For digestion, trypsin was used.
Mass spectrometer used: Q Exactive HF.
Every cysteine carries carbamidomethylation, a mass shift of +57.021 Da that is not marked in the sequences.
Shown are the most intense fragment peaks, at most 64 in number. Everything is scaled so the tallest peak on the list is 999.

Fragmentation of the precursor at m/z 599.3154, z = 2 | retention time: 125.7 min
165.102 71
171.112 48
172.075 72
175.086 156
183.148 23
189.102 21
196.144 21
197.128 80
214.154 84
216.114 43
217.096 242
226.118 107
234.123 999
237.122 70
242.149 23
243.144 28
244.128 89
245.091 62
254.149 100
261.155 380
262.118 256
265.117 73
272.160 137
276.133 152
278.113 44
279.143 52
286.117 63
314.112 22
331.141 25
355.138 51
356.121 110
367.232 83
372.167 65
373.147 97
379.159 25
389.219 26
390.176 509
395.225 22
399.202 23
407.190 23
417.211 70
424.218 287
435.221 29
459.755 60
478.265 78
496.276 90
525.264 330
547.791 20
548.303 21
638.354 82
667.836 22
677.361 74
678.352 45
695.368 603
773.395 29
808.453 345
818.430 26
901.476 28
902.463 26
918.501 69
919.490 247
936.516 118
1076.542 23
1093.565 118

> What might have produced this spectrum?
* NFQIGLTYNK (confidence 99%)

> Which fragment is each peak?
{"171.112": "IG internal", "214.154": "QI-CO internal", "234.123": "a(2)", "237.122": "TY-CO internal", "242.149": "QI internal", "243.144": "y(2)-H2O", "244.128": "y(2)-NH3", "245.091": "b(2)-NH3", "254.149": "GLT-H2O internal", "261.155": "y(2)", "262.118": "b(2)", "265.117": "TY internal", "272.160": "GLT internal", "276.133": "FQ internal", "278.113": "YN internal", "372.167": "b(3)-H2O", "373.147": "b(3)-NH3", "379.159": "TYN internal", "389.219": "FQI internal", "390.176": "b(3)", "407.190": "y(3)-NH3", "424.218": "y(3)", "435.221": "GLTY internal", "459.755": "y(8)-H2O²⁺", "525.264": "y(4)", "638.354": "y(5)", "677.361": "y(6)-H2O", "695.368": "y(6)", "808.453": "y(7)", "918.501": "y(8)-H2O", "919.490": "y(8)-NH3", "936.516": "y(8)"}

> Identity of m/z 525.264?
m/z 525.264 is labelled y(4), which refers to the last 4 residues (TYNK), charge 1+.

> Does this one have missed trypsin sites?
Count: 0.

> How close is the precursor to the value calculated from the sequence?
Since the calculated m/z is 599.3168, the error works out to -2.3 ppm.

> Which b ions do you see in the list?
b2 and b3.